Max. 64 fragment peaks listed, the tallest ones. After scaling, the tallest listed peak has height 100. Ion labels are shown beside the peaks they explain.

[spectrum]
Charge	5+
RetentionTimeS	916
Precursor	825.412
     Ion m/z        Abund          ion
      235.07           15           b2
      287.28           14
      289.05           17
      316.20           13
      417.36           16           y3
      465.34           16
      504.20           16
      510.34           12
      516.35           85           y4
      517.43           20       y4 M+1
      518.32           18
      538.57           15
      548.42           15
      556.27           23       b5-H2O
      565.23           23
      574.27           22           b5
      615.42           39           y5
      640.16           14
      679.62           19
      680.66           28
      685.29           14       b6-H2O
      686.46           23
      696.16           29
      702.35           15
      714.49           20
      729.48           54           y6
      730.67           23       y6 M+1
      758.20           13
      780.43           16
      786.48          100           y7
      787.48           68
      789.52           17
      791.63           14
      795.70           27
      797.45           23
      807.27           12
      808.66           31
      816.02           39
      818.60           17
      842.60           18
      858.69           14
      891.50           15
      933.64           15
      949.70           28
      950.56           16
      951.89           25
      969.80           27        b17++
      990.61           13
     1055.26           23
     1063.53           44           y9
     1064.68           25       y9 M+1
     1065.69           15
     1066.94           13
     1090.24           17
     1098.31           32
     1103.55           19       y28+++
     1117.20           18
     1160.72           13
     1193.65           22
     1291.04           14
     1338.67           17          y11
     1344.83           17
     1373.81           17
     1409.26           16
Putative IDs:
1. HPDSHQ[+0.9840]LFIGNLPHEVDKSELKDFFQNYGNVVELR, long shot, 35%
2. HPDSHQLFIGN[+0.9840]LPHEVDKSELKDFFQNYGNVVELR, long shot, 20%
3. HPDSHQLFIGNLPHEVDKSELKDFFQ[+0.9840]NYGNVVELR, long shot, 10%
4. HPDSHQLFIGNLPHEVDKSELKDFFQNYGN[+0.9840]VVELR, long shot, 5%
5. other, long shot, 30%
These differ only in where the modification sits.

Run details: Digestion protease: trypsin. For these measurements the instrument was LTQ Orbitrap Elite. Low-resolution MS/MS; allow 0.5 m/z on fragment masses.